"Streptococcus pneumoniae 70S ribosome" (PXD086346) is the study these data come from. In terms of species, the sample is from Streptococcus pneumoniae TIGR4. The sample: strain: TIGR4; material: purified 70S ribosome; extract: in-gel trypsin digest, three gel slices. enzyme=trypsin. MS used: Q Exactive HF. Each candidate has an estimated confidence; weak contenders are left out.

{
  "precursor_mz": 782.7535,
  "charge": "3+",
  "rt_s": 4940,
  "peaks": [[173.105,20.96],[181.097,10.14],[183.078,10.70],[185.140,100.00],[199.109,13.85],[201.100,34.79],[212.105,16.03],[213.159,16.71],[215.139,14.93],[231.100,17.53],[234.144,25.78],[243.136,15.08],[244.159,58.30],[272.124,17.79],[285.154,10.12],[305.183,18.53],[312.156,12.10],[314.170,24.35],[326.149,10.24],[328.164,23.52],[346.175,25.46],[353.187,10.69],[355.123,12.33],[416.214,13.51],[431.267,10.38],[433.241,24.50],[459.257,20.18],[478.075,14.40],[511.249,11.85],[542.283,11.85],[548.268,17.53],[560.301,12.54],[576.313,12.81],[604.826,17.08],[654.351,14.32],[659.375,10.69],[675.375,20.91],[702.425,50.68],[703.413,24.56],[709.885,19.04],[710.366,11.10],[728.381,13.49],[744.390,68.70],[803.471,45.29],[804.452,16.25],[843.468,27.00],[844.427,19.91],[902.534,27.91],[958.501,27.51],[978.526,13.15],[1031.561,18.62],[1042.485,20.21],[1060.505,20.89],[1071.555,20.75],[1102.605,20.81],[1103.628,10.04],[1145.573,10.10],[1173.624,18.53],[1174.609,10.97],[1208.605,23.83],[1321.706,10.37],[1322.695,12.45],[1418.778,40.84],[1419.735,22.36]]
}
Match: LVGSIEETSSGIAAEVTPTFLPK - probable, 90%
PTMs: none; Elemental formula: C105H172N24O36; Precursor error: +0.9 ppm; Bonds covered: 8 of 22; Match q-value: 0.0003; Protein: Homoserine dehydrogenase (hom, A0A0H2UQH0); Residues: 249-271; Neutral mass: 2345.239 Da; Residues the ladder does not order: L1-V2, G3-E7, T8-G11, I12-A13, P18-K23
Ion assignments: 702.425: y6 | 803.471: y7 | 902.534: y8 | 1031.561: y9 | 1102.605: y10 | 213.159: b2 | 728.381: b7 | 1060.505: b11 | 710.366: b7-H2O | 1042.485: b11-H2O | 1173.624: parent++
Looks chimeric with: ALEADGVQFPIHLDVPVDQASK/3 at m/z 783.74, with 234.144: y2 | 305.183: y3 | 314.170: b3 | 433.241: y4 | 548.268: y5 | 744.390: y7 | 1321.706: y12